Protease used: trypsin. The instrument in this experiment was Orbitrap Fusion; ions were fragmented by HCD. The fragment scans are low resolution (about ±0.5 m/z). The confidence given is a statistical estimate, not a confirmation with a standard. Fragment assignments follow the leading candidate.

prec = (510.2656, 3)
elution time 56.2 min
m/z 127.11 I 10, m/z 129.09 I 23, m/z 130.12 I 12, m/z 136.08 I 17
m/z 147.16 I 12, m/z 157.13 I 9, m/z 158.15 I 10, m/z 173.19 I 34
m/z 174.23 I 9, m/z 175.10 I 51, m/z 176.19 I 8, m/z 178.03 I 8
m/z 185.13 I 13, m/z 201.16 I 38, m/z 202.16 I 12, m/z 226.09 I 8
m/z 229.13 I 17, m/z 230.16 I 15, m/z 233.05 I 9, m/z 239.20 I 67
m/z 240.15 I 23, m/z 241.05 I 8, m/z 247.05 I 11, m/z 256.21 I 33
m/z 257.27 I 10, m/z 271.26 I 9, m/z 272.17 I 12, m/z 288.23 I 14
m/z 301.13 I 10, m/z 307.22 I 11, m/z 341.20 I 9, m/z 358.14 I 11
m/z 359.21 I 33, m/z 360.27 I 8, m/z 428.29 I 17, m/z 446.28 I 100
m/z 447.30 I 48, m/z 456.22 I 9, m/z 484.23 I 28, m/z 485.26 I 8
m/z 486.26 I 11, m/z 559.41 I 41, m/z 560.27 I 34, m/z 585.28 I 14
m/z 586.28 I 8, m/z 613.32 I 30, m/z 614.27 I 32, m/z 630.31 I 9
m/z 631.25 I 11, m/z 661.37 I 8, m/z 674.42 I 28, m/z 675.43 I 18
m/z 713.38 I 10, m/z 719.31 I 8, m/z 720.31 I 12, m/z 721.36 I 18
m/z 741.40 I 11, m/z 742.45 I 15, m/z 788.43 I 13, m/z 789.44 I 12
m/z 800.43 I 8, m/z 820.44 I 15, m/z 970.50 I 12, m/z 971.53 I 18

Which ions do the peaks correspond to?
* 175.10 = y1 +R
* 288.23 = y2 +L
* 359.21 = y3 +A
* 446.28 = y4 +S
* 559.41 = y5 +L
* 674.42 = y6 +D
* 788.43 = y7 +N
* 256.21 = b2 +VR
* 484.23 = b4 +PM
* 613.32 = b5 +E
* 307.22 = b5^2
* 741.40 = b6 +Q
* 970.50 = b8 +ND
* 157.13 = y1-18
* 341.20 = y3-18
* 239.20 = b2-17
* 428.29 = b7^2 or y4-18
* 360.27 = y3 13C
* 485.26 = b4 13C

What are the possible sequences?
VRPMEQNDLSALR
Est. probability: 0.99

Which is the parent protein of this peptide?
Acetoacetate--CoA ligase (AB1Y20_007478, A0AB34IV47), residues 422 to 434.

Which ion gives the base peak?
The ion y4 accounts for m/z 446.28: the last 4 residues (SALR), charge 1+.

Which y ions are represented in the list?
y1, y2, y3, y4, y5, y6 and y7.

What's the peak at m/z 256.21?
m/z 256.21 is assigned as b2, that is, the first 2 residues (VR), charge 1+.